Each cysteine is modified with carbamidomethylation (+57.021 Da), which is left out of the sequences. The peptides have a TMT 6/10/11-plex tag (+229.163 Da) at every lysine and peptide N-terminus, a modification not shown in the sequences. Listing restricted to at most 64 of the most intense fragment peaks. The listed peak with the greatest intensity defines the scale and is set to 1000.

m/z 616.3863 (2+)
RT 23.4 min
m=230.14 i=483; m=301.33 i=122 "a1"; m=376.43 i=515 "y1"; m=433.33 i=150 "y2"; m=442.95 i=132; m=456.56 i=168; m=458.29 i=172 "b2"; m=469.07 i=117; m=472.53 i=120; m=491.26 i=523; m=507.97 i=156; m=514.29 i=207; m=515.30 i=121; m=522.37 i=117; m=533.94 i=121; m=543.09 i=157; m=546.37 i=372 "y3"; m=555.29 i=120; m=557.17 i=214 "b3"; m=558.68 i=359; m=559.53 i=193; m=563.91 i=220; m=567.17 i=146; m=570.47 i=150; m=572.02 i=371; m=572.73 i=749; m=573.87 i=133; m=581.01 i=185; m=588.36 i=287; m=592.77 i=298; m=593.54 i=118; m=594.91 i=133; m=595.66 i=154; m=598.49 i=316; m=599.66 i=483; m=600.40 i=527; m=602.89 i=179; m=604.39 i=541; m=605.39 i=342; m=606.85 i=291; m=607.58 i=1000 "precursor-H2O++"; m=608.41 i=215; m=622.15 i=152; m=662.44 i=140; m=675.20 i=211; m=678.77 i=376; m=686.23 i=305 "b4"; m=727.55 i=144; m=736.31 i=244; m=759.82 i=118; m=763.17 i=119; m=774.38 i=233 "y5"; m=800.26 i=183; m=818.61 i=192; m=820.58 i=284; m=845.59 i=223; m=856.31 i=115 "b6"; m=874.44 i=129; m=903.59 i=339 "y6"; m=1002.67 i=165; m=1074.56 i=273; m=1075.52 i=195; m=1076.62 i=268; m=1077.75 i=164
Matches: {"VEVEIGK": "99%"}
Chemical formula: C50[13C]8H100N10[15N]2O16; Matched intensity: 22%; Stretches of unproven order: none

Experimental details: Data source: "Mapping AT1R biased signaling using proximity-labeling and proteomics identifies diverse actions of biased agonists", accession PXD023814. Sample from Homo sapiens. The sample: material: cells (streptavidin-enriched proximity-labeled proteins); genotype: doxycycline-inducible AT1R-APEX overexpression; extract: biotin-streptavidin enrichment; method: TMT multiplexed labeling, Orbitrap. For digestion, trypsin was used. The technique used to fragment the peptides was CID. Fragments were measured at unit resolution, so match them within 0.5 m/z.